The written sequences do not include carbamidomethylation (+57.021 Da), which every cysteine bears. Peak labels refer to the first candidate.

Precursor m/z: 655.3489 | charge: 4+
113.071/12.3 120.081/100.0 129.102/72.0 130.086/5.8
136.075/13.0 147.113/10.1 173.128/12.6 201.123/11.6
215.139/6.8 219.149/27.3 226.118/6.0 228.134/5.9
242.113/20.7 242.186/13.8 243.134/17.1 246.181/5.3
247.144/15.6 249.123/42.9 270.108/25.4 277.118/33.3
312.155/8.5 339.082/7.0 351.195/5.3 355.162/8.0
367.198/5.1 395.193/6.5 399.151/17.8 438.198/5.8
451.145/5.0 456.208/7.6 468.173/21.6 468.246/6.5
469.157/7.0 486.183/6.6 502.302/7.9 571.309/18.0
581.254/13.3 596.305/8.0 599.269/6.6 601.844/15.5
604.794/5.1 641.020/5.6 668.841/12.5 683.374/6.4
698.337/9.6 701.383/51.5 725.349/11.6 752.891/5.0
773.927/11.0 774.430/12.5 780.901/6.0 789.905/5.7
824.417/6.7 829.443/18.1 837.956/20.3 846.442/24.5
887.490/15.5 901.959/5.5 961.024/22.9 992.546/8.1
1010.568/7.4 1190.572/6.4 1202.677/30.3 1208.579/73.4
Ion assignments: 147.11 [y1]; 246.18 [y2]; 701.38 [y6]; 351.20 [y6^2+]; 992.55 [y8]; 1202.68 [y10]; 601.84 [y10^2+]; 773.93 [y13^2+]; 837.96 [y14^2+]; 887.49 [y15^2+]; 961.02 [y16^2+]; 641.02 [y16^3+]; 1010.57 [y17^2+]; 270.11 [b2]; 399.15 [b3]; 486.18 [b4]; 599.27 [b5]; 698.34 [b6]; 129.10 [y1-18]; 130.09 [y1-17]; 683.37 [y6-18]; 829.44 [y14-17^2+]; 468.17 [b4-18]; 469.16 [b4-17]; 581.25 [b5-18]; 113.07 [a1]; 242.11 [a2]; 173.13 [internal-SL-28]; 201.12 [internal-SL]; 219.15 [internal-VF-28]; 228.13 [internal-VQ]; 247.14 [internal-VF]; 355.16 [internal-PEQ]; 456.21 [internal-PEQT]; 502.30 [internal-KPIY]; 120.08 [immonium F]; 136.08 [immonium Y]; 774.43 [y13^2+ isotope]
Peptide candidates:
#1 (+26)-NEESLVFVQTDKPIYKPEQTVK (0.85)
Calculated monoisotopic mass: 2617.3639 Da | Mass error: +1.0 ppm | Intensity explained: 66% | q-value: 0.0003 | Protein match: Alpha-2-macroglobulin (A2M, Q7SIH1) | Taxon: Bos taurus | Precursor neutral mass: 2617.366 Da | Residues the ladder does not order: N1-E2, T10-K12, P13-I14, Y15-K16, P17-T20

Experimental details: Sample species: Homo sapiens. Digestion of the proteins employed trypsin. Spectra were acquired on Q Exactive.